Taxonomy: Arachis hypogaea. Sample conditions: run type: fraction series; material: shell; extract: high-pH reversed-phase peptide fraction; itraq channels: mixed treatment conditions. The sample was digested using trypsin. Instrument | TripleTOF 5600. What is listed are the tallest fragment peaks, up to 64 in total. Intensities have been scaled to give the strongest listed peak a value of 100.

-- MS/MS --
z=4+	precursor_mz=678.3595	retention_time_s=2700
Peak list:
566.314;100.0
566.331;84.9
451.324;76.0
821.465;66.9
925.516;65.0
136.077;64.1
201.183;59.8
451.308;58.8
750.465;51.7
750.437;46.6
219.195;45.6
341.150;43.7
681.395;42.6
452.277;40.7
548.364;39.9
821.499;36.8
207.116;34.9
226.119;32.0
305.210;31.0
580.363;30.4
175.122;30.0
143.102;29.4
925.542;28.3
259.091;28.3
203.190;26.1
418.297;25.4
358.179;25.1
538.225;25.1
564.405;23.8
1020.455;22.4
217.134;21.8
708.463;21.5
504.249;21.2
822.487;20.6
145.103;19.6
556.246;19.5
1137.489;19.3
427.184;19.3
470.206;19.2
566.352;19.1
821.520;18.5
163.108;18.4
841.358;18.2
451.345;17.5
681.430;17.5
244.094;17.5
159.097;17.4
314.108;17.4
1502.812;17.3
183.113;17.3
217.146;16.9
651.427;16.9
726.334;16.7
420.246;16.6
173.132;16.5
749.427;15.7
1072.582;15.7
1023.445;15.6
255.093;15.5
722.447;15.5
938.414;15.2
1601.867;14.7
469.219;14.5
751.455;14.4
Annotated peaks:
y1: 451.324
y2: 580.363
y3: 681.395
y5: 925.542
y6: 1072.582
b1: 452.277
b2: 566.331
b4: 750.437
a4: 722.447
APG internal: 226.119
GAD internal: 244.094
immonium Y: 136.077
cleaved tag: 305.210
Putative peptide: (itraq8)-FNIAAPGADQSVYFPFTEK(itraq8)
Estimated confidence: very likely, 90%
Lower-ranked matches: none close
Precursor error: -6.4 ppm
Explained intensity: 27%
Protein: Sucrose synthase (Ahy_B05g075716, A0A444Z1T8)
Residues: 525-543
Species: Arachis hypogaea
Precursor neutral mass: 2709.409 Da